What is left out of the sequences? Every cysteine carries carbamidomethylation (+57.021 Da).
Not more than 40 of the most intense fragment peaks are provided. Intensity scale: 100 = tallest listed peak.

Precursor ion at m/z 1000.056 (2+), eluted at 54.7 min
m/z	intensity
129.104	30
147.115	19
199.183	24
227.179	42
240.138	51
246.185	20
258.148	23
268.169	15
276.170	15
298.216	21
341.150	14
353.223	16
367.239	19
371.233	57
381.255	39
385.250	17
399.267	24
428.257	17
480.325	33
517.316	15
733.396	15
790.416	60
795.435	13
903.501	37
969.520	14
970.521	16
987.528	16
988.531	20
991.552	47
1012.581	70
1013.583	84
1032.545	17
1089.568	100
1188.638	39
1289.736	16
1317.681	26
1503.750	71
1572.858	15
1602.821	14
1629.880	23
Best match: EKIGPADYIPALNEELVK (prob. 0.90)
Formula: C91H147N21O29
Calculated mass: 1998.0674 Da
Matched intensity: 38%
Cleavages seen: 6 of 17
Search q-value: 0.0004
Observed mass: 1998.097 Da
Stretches of unproven order: E1-K2, P5-I9, P10-L16
Fragment matches: {"129.10": "y1-H2O", "147.12": "y1", "240.14": "b2-H2O", "246.19": "y2", "258.15": "b2", "268.17": "int IGP", "341.15": "int GPAD", "353.22": "b3-H2O", "371.23": "b3", "428.26": "b4", "969.52": "b9-H2O", "970.52": "b9-H2O M+1", "987.53": "b9", "1012.58": "y9", "1013.58": "y9 M+1"}
Another precursor seems to contribute: LLATVGEEVGELGSEQLTR, 2+, precursor 1001.04. Ions: b2 227.18, y2 276.17, b3 298.22, b4 399.27, y4 517.32, y6 733.40, y7 790.42, y8 903.50, y9 1032.55, y10 1089.57, y11 1188.64, y12 1317.68, y14 1503.75, y15 1602.82

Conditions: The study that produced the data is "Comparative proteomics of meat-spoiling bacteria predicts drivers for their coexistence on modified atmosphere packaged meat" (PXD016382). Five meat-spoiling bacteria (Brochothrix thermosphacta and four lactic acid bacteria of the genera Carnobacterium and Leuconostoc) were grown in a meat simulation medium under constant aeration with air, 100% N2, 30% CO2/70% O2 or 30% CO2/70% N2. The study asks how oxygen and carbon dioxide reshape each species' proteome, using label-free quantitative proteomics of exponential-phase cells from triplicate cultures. Recorded for this sample: material: bacterial cells; medium: meat simulation medium; time: exponential growth phase. The protease here was trypsin. The peptide ions were fragmented by HCD; the mass spectrometer was Q Exactive HF-X.